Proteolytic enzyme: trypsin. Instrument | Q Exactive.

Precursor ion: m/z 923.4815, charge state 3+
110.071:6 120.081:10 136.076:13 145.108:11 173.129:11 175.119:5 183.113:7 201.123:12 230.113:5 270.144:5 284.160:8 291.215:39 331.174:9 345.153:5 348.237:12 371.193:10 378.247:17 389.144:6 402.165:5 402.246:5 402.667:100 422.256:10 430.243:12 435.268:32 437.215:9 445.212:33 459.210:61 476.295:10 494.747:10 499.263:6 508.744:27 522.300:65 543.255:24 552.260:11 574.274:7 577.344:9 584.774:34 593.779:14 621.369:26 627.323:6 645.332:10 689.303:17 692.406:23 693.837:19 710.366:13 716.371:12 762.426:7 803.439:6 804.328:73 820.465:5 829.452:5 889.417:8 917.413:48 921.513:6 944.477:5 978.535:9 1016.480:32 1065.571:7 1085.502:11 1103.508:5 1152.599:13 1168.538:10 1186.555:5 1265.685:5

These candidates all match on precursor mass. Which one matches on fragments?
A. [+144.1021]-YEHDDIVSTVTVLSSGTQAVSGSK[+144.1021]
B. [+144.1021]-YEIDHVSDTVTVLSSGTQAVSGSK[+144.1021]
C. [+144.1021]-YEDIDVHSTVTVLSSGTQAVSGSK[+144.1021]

A, that is, [+144.1021]-YEHDDIVSTVTVLSSGTQAVSGSK[+144.1021].

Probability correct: 99%
Annotated peaks: b_5(2+) = 402.667, b_5 = 804.328, y_4 = 522.300, b_6(2+) = 459.210, b_6 = 917.413, y_1 = 291.215, y_3 = 435.268, b_7 = 1016.480, b_7(2+) = 508.744, y_5 = 621.369, b_8-18(2+) = 543.255, y_6 = 692.406, b_11-18(2+) = 693.837, y_2 = 378.247, b_4 = 689.303, b_9-18(2+) = 593.779, Imm-Y = 136.076, y_11 = 1152.599, TV internal = 201.123, TV-28 internal = 173.129, b_8(2+) = 552.260, cleaved tag = 145.108, b_8-18 = 1085.502, y_9 = 978.535, b_2 = 437.215, a_6 = 889.417, y_10 = 1065.571, b_3 = 574.274, TV-18 internal = 183.113, y_7-17 = 803.439, Imm-H = 110.071, y_8 = 921.513, b_8 = 1103.508, b_9-18 = 1186.555, y_7 = 820.465, y_12 = 1265.685, TQ internal = 230.113, b_4(2+) = 345.153